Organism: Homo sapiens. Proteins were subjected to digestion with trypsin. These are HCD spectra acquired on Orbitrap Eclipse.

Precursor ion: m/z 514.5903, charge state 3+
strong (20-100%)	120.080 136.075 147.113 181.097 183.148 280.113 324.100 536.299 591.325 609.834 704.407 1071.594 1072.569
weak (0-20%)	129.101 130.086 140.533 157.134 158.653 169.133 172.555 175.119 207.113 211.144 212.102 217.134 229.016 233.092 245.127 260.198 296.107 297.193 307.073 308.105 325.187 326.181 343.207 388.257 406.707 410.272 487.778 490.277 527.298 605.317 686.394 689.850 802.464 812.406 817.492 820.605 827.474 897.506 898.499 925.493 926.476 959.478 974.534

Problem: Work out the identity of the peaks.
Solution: 147.113 y1+ +K, 260.198 y2+ +L, 388.257 y4+ +GA, 827.474 y8+, 974.534 y9+ +F, 487.778 y9++, 1071.594 y10+ +P, 536.299 y10++, 609.834 y11++ +F, 689.850 y12++ +C[Carbamidomethyl], 324.100 b2+ +YC[Carbamidomethyl], 129.101 y1-H2O+, 130.086 y1-NH3+, 527.298 y10-H2O++, 296.107 a2+, 217.134 internal-FP-CO, 245.127 internal-FP, 280.113 internal-C[Carbamidomethyl]F-CO, 308.105 internal-C[Carbamidomethyl]F, 120.080 immonium F, 136.075 immonium Y

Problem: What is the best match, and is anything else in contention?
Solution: YC[Carbamidomethyl]FPFGRPEGALK - confident, 99%
Further peaks fit a co-eluting peptide: GGPILTFPAR [z=2] - 175.119 y1+, 212.102 b3+, 325.187 b4+, 343.207 y3+, 490.277 y4+, 591.325 y5+, 704.407 y6+, 817.492 y7+